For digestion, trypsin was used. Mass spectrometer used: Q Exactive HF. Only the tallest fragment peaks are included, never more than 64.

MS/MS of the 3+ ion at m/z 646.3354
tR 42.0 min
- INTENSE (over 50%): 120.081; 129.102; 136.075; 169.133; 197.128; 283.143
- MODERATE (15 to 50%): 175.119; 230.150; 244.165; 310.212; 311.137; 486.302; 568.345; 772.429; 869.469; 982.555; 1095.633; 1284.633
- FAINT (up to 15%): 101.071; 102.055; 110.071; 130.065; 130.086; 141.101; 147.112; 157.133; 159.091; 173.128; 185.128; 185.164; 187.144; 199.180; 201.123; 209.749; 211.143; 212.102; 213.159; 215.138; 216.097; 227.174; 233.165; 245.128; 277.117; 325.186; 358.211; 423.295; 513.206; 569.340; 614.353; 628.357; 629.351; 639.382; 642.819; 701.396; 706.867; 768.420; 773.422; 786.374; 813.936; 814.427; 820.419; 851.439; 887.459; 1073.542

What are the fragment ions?
175.119 y1, 486.302 y4, 614.353 y5, 701.396 y6, 772.429 y7, 887.459 y8, 1073.542 y9, 1284.633 y11, 642.819 y11^2, 706.867 y12^2, 813.936 y14^2, 311.137 b2, 283.143 a2, 187.144 IT-CO internal, 197.128 IT-H2O internal, 211.143 PL internal, 212.102 PN internal, 215.138 IT internal, 216.097 SQ internal, 230.150 TK internal, 513.206 PNWD internal, 101.071 imm(Q), 120.081 imm(F), 136.075 imm(Y), 159.091 imm(W)

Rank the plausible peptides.
YFITKPNWDASQPLTR, 99%

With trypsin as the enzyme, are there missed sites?
No site was missed.

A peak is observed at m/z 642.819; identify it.
The peak at m/z 642.819 belongs to y11^2, i.e. the last 11 residues (PNWDASQPLTR), charge 2+.